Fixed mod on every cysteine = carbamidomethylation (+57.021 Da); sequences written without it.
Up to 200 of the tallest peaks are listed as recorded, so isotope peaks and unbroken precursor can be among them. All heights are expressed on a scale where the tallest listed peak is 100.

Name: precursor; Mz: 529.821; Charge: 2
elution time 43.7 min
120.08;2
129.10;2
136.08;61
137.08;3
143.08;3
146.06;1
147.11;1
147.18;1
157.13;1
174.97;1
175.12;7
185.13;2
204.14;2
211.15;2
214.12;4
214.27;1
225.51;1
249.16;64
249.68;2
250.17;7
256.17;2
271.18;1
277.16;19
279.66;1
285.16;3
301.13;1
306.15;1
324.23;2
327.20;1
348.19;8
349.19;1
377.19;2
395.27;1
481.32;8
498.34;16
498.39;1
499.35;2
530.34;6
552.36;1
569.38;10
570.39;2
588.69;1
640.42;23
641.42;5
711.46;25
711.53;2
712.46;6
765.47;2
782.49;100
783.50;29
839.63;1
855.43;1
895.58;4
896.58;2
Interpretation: YIAAAAPLLR - confident, 99%
Bonds covered: 7 of 9 | Taxon: Trichoplusia ni
Peak labels:
175.12,y1+ +R
498.34,y4+ +PLL
569.38,y5+ +A
640.42,y6+ +A
711.46,y7+ +A
782.49,y8+ +A
895.58,y9+ +I
277.16,b2+ +YI
348.19,b3+ +A
271.18,y2-NH3+
481.32,y4-NH3+
552.36,y5-NH3+
765.47,y8-NH3+
249.16,a2+
143.08,internal AA
157.13,internal IA-CO
185.13,internal IA
211.15,internal PL
214.12,internal AAA
256.17,internal IAA
285.16,internal AAAA
324.23,internal PLL
327.20,internal IAAA
395.27,internal APLL
136.08,Imm-Y
137.08,Imm-Y M+1
250.17,a2+ M+1
349.19,b3+ M+1
499.35,y4+ M+1
570.39,y5+ M+1
641.42,y6+ M+1
712.46,y7+ M+1
783.50,y8+ M+1

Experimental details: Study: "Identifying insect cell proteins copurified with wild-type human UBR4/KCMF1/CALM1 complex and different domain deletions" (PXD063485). The sample originates from Trichoplusia ni. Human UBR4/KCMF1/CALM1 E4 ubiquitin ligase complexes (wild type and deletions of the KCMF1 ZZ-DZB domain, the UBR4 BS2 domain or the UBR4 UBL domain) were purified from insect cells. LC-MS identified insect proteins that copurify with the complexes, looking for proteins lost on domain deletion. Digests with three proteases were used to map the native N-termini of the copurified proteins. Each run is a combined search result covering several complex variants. The sample: strain: High Five cells; material: purified recombinant human UBR4/KCMF1/CALM1 complex with copurified insect proteins; extract: HisTrap affinity and size-exclusion purification. Proteins were cut into peptides with trypsin. Which instrument and fragmentation? Orbitrap Exploris 480 and HCD.